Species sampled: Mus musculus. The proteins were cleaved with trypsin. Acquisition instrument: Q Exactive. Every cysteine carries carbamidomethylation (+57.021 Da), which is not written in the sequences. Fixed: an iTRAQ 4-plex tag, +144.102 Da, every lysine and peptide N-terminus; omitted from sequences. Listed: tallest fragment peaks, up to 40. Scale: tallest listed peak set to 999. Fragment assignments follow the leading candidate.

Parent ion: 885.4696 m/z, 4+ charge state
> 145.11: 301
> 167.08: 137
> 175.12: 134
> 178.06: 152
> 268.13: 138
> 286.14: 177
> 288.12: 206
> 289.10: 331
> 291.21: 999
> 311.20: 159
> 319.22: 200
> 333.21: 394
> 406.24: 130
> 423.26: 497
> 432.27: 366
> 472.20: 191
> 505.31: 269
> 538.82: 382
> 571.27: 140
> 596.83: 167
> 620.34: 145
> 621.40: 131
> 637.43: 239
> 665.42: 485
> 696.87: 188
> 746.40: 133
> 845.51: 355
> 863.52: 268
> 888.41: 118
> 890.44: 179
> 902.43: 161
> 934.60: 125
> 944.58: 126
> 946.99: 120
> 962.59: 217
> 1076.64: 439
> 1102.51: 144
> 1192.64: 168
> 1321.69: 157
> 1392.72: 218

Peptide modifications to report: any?
No modification to report.

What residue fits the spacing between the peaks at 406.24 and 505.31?
The separation is 99.07, consistent with valine (V) at residue mass 99.07.

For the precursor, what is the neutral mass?
3537.849 Da, found by subtracting 1.00728 from the m/z and multiplying the difference by 4.

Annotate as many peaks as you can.
291.21 = y1 +K, 406.24 = y2 +D, 505.31 = y3 +V, 620.34 = y4 +D, 1192.64 = y8, 596.83 = y8++, 1321.69 = y9 +E, 1392.72 = y10 +A, 696.87 = y10++, 746.40 = y11++ +V, 890.44 = y13++ +CQ, 946.99 = y14++ +I, 665.42 = b3 +KTF, 333.21 = b3++, 863.52 = b5 +PT, 432.27 = b5++, 962.59 = b6 +V, 1076.64 = b7 +N, 538.82 = b7++, 845.51 = b5-H2O, 423.26 = b5-H2O++, 944.58 = b6-H2O, 637.43 = a3, 934.60 = a6, 268.13 = internal PST-H2O, 286.14 = internal PST, 288.12 = internal TGE, 289.10 = internal CQ, 472.20 = internal PSTGE, 571.27 = internal PSTGEV, 145.11 = cleaved tag

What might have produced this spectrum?
KTFPTVNPSTGEVICQVAEGNKEDVDK [99%]

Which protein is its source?
Aldehyde dehydrogenase, mitochondrial (Aldh2, P47738), residues 54 to 80.

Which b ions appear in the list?
b3, b5, b6 and b7.